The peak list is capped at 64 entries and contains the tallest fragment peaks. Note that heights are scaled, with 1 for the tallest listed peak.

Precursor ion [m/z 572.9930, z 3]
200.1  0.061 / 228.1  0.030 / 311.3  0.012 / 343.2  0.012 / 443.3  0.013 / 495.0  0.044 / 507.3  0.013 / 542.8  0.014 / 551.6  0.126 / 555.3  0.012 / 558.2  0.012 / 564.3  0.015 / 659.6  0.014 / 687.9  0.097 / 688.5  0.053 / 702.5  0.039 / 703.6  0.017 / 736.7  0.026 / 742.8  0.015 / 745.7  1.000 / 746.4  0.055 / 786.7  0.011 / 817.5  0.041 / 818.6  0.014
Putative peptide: (+57.02)-GIDGFRLDVINLISK
Probability correct: 70%
Neutral mass: 1715.957 Da
Interpreted peaks: b2 = 228.1 | y6 or y12 2+ = 687.9 | y13-H2O 2+ = 736.7 | y13 2+ = 745.7 | y7 = 786.7

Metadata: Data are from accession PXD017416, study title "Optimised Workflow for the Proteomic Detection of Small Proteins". Taxon: Bacillus subtilis subsp. subtilis str. 168. Sample details: strain: 168 trp+; material: cells; extract: Lys-C digest; method: LTQ Orbitrap Elite, CID. Fragmented using CID. MS2 resolution: low (0.5 m/z tolerance).